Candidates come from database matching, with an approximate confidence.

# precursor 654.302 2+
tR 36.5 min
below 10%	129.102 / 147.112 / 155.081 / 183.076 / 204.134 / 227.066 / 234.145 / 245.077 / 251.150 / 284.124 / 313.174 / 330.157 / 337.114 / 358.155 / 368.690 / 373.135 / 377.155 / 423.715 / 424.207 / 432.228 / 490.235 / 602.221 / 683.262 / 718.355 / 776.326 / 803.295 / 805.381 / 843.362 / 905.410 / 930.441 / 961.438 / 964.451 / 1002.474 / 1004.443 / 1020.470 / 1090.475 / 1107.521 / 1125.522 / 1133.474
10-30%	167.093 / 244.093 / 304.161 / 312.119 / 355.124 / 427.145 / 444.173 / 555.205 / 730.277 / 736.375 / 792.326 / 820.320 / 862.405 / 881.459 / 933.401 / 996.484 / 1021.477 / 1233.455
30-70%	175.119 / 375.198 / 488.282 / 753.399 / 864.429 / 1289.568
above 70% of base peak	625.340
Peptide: (-17.03)-QAEDQQHLAER (prob. 99%)
Mods: cyclisation to pyroglutamate on the N-terminus
Elemental formula: C53H82N18O21
Backbone bonds with an ion: 9 of 10
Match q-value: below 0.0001
Order taken from the database: Q1-A2
Peak labels:
625.34 → y5
488.28 → y4
375.20 → y3
864.43 → y7-17
753.40 → y6
175.12 → y1
996.48 → y8
820.32 → b7
427.15 → b4
736.38 → y6-17
881.46 → y7
312.12 → b3
304.16 → y2
792.33 → a7
933.40 → b8
244.09 → int DQ
555.21 → b5
355.12 → int EDQ-18
444.17 → int AEDQ
183.08 → b2
683.26 → b6
1125.52 → y9
1004.44 → b9
313.17 → y5(2+)
432.23 → y7-18(2+)
1107.52 → y9-18
155.08 → a2
245.08 → int ED
490.24 → y8-17(2+)
368.69 → y6-17(2+)
1133.47 → b10
227.07 → int ED-18
251.15 → int HL
803.30 → b7-17
373.14 → int EDQ
905.41 → a8
284.12 → a3

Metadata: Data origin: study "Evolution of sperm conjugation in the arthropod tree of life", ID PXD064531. Sample details: organism: Cuerna striata; material: spermatostyles (pooled from several males); extract: SDS-PAGE gel slice, in-gel tryptic digest; fraction: gel slice 2. The digesting enzyme was trypsin. Analysis was carried out on Orbitrap Fusion Lumos.